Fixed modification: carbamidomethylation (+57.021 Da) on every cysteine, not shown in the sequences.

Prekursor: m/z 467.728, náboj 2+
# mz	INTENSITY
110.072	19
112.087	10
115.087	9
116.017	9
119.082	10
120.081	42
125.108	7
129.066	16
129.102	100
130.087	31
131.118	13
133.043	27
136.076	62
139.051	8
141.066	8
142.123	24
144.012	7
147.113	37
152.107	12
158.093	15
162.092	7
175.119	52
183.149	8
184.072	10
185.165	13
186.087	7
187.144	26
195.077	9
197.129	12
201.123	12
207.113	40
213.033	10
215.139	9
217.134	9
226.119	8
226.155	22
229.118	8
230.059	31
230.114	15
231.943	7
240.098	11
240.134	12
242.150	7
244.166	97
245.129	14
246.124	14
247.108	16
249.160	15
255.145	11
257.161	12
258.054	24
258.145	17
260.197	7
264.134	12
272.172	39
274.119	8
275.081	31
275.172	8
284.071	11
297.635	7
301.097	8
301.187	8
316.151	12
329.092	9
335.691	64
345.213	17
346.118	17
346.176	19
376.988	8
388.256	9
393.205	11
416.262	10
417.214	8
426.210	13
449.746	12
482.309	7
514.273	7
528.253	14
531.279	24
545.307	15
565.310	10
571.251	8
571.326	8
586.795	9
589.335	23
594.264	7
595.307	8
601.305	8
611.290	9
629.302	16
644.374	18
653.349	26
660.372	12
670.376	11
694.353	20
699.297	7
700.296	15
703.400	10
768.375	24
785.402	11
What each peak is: y1 +K at 147.113 | y2 +P at 244.166 | y3 +T at 345.213 | y5 +PF at 589.335 | y6 +A at 660.372 | b2 +CN at 275.081 | b3 +A at 346.118 | y1-H2O at 129.102 | y1-NH3 at 130.087 | y2-H2O at 226.155 | y5-H2O at 571.326 | b2-NH3 at 258.054 | b3-NH3 at 329.092 | a1 at 133.043 | internal PFT at 346.176 | internal APFT at 417.214 | immonium F at 120.081
Top hit: CNAPFTPK
Assignment confidence: confident
PTMs: only the fixed ones; Formula: C41H63N11O12S; Bond coverage: 5 of 7; Protein: Adenylate kinase 8 (Ak8, Q32M07); Organism: Mus musculus; Observed mass: 933.441 Da

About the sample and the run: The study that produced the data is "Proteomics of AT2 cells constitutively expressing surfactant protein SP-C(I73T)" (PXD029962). This sample is of Mus musculus origin. Conditions of this sample: strain: C57BL/6J; material: isolated lung alveolar type 2 cells; genotype: wild type (WT/CreERT). Protease used: trypsin. Instrument = Q Exactive HF; fragmentation = HCD.